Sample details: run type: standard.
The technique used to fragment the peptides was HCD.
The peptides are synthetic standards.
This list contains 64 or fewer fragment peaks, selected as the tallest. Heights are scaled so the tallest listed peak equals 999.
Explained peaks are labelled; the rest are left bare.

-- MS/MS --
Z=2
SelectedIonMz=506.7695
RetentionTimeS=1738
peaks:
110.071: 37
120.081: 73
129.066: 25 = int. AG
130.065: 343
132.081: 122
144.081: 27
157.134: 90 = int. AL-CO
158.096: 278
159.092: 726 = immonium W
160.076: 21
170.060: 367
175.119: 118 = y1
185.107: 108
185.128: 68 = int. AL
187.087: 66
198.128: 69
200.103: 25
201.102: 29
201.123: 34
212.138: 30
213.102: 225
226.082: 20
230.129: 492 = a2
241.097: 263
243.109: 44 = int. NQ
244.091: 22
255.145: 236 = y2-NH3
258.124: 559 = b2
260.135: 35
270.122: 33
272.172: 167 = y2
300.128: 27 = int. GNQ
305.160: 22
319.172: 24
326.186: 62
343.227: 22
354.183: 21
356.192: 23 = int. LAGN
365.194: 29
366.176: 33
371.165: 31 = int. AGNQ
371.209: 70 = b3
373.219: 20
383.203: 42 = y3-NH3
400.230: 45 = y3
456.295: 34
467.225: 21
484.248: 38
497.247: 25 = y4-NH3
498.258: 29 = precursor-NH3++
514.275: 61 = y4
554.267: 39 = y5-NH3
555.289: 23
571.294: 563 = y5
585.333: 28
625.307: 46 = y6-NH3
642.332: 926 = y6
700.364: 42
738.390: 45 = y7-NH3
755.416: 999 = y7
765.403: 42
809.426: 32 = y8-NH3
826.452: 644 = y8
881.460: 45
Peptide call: WALAGNQPR
Confidence in the match: very high
Formula: C45H69N15O12
Mass error: -0.6 ppm
Share of listed intensity explained: 69%
Bonds covered: 8 of 8
Order taken from the database: none